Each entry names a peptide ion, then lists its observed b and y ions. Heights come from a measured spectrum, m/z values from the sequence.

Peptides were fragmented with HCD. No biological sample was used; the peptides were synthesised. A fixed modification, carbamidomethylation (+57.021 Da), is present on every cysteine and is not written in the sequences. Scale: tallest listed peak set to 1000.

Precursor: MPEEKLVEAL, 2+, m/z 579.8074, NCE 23
132.102 120 = y1
203.139 170 = y2
229.101 50 = b2
332.182 70 = y3
358.143 40 = b3
414.220 20 = b7^2
431.250 10 = y4
465.761 10 = y8^2
478.742 100 = b8^2
487.186 30 = b4
514.287 1000 = y9^2
615.281 20 = b5
672.429 30 = y6
728.365 50 = b6
801.472 60 = y7
827.433 130 = b7
930.514 160 = y8
956.476 170 = b8
1027.567 370 = y9

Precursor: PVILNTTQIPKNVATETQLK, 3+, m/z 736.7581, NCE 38
147.113 130 = y1
197.128 1000 = b2
260.197 140 = y2
310.213 340 = b3
388.255 40 = y3
423.297 70 = b4
489.303 120 = y4
537.340 40 = b5
566.322 10 = y10^2
614.848 50 = y11^2
618.346 60 = y5
638.387 10 = b6
671.390 70 = y12^2
719.393 130 = y6
790.430 200 = y7
836.467 30 = y15^2
867.493 30 = b8
889.499 70 = y8
893.489 30 = y16^2
950.031 20 = y17^2
980.578 10 = b9
1003.542 150 = y9
1131.637 40 = y10
1228.690 450 = y11
1341.774 50 = y12

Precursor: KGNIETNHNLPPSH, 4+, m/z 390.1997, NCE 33
156.077 1000 = y1
186.124 20 = b2
219.111 50 = y4^2
243.109 150 = y2
300.167 170 = b3
340.162 210 = y3
379.196 20 = b7^2
401.204 50 = y7^2
413.251 150 = b4
437.214 310 = y4
447.725 70 = b8^2
458.225 20 = y8^2
504.746 120 = b9^2
508.749 30 = y9^2
542.293 20 = b5
550.298 20 = y5
664.341 20 = y6
757.384 30 = b7

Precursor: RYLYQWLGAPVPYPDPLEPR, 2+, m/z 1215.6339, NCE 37
175.119 80 = y1
272.172 470 = y2
596.319 20 = b4
611.351 1000 = y5
724.378 20 = b5
910.457 20 = b6
1023.541 20 = b7
1080.562 20 = b8
1083.547 20 = y9
1151.600 30 = b9
1279.668 30 = y11
1347.721 30 = b11
1407.727 30 = y13
1520.811 10 = y14
1607.837 10 = b13
1819.917 200 = b15

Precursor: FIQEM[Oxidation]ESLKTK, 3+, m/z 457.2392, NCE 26
147.113 41 = y1
248.160 82 = y2
261.160 219 = b2
288.689 14 = y5^2
376.255 68 = y3
389.218 41 = b3
426.728 55 = y7^2
489.340 41 = y4
491.250 164 = y8^2
555.279 1000 = y9^2
576.372 82 = y5
611.821 370 = y10^2
705.414 68 = y6
852.450 55 = y7
981.492 55 = y8

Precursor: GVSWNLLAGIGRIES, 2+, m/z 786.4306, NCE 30
157.097 50 = b2
235.092 20 = y2
348.177 30 = y3
504.278 60 = y4
561.299 440 = y5
612.846 20 = b12^2
657.336 70 = b6
669.388 20 = b13^2
674.383 110 = y6
731.405 830 = y7
770.420 30 = b7
802.442 1000 = y8
841.457 30 = b8
915.526 760 = y9
1028.610 300 = y10
1142.653 300 = y11
1224.685 60 = b12
1328.732 50 = y12
1337.769 30 = b13
1415.764 70 = y13

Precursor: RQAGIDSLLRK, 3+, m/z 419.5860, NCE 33
147.113 60 = y1
178.606 20 = b3^2
207.116 40 = b4^2
265.195 40 = y4^2
285.167 140 = b2
303.214 70 = y2
308.711 90 = y5^2
356.204 160 = b3
366.224 40 = y6^2
413.226 1000 = b4
416.298 390 = y3
526.310 180 = b5
529.382 160 = y4
555.823 10 = b10^2
616.414 260 = y5
641.337 230 = b6
728.369 70 = b7
731.441 250 = y6

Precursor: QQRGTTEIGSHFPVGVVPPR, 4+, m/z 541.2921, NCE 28
175.119 120 = y1
185.116 140 = y3^2
234.650 60 = y4^2
272.172 70 = y2
369.224 1000 = y3
399.199 20 = b11^3
401.196 60 = b7^2
410.756 140 = y8^2
448.221 70 = b12^3
468.293 330 = y4
480.572 10 = b13^3
484.290 10 = y9^2
532.602 40 = b15^3
567.361 40 = y5
571.295 10 = b5
598.294 200 = b11^2
624.383 390 = y6
624.846 90 = y12^2
671.829 380 = b12^2
672.342 320 = b6
681.388 90 = y13^2
720.355 50 = b13^2
723.451 50 = y7
745.909 20 = y14^2
769.889 100 = b14^2
798.400 530 = b15^2
801.385 100 = b7
820.504 250 = y8
847.934 350 = b16^2
897.468 40 = b17^2
967.572 40 = y9
1058.522 20 = b10
1342.650 20 = b12

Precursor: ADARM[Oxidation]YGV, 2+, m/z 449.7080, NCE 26
118.086 480 = y1
175.108 700 = y2
187.071 440 = b2
258.108 50 = b3
281.126 50 = b5^2
338.171 90 = y3
356.676 60 = y6^2
362.658 80 = b6^2
391.169 460 = b7^2
414.210 140 = b4
485.206 30 = y4
561.245 320 = b5
641.308 230 = y5
712.345 840 = y6
724.308 760 = b6
781.330 1000 = b7
827.372 420 = y7

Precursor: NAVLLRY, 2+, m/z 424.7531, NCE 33
182.081 50 = y1
186.087 270 = b2
282.679 10 = y4^2
285.156 160 = b3
338.182 100 = y2
451.266 360 = y3
564.350 1000 = y4
663.419 690 = y5
734.456 110 = y6

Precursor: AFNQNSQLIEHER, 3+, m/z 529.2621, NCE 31
175.119 270 = y1
219.113 400 = b2
221.114 40 = y3^2
304.162 150 = y2
333.156 80 = b3
342.177 110 = y5^2
398.719 90 = y6^2
441.220 440 = y3
462.749 40 = y7^2
506.265 290 = y8^2
563.286 450 = y9^2
570.263 1000 = y4
627.315 250 = y10^2
683.347 730 = y5
684.337 990 = y11^2
757.871 40 = y12^2
796.431 500 = y6
924.490 220 = y7
1011.522 290 = y8
1125.565 260 = y9

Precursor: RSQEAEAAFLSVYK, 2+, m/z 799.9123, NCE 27
147.113 322 = y1
310.176 1000 = y2
386.683 83 = b7^2
409.245 179 = y3
422.201 250 = b8^2
495.736 298 = b9^2
496.277 286 = y4
501.242 83 = b4
552.278 202 = b10^2
595.794 262 = b11^2
609.361 119 = y5
645.328 36 = b12^2
701.321 131 = b6
726.859 36 = b13^2
756.429 95 = y6
772.358 167 = b7
827.466 36 = y7
843.396 571 = b8
898.503 60 = y8
990.464 440 = b9
1098.583 60 = y10
1103.548 345 = b10
1190.580 310 = b11
1227.626 24 = y11
1289.648 881 = b12
1442.716 48 = y13
1452.712 298 = b13